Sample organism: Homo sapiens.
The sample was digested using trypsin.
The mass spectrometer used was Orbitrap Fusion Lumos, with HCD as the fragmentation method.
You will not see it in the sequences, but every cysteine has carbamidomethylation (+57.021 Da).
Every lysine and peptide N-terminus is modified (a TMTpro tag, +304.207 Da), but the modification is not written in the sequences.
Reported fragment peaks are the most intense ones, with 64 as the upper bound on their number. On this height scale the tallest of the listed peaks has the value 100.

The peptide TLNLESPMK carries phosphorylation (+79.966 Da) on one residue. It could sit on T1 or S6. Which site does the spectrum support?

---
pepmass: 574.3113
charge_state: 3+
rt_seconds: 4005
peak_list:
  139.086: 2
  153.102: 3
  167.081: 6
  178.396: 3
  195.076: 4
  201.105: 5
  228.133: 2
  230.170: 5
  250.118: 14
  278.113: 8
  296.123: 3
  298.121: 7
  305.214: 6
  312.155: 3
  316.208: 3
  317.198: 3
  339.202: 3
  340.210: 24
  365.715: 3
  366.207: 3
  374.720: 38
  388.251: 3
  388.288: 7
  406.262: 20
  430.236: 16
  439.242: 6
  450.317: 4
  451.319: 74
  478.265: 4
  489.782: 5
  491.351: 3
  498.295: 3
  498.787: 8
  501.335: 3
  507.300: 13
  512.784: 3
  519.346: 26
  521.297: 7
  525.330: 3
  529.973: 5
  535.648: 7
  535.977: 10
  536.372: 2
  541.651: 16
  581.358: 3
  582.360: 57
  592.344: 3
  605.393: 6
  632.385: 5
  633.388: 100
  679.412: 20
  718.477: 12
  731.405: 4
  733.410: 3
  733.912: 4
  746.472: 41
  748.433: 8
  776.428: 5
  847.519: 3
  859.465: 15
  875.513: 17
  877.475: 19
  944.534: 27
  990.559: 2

b2 at 519.346, b3 at 633.388 and b4 at 746.472 can be explained by S6 but not by T1. Modified at S6: TLNLES[Phospho]PMK.

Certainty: 99%
Matched peaks: [(228.133, "int(LN)"), (305.214, "tag ion"), (340.210, "y3^2"), (374.720, "y4-H3PO4^2"), (406.262, "b1"), (439.242, "y5-H3PO4^2"), (451.319, "y1"), (491.351, "a2"), (501.335, "b2-H2O"), (519.346, "b2"), (541.651, "precursor-H3PO4^3"), (582.360, "y2"), (605.393, "a3"), (633.388, "b3"), (679.412, "y3"), (718.477, "a4"), (746.472, "b4"), (748.433, "y4-H3PO4"), (847.519, "a5"), (875.513, "b5"), (877.475, "y5-H3PO4"), (944.534, "b6-H3PO4"), (990.559, "y6-H3PO4")]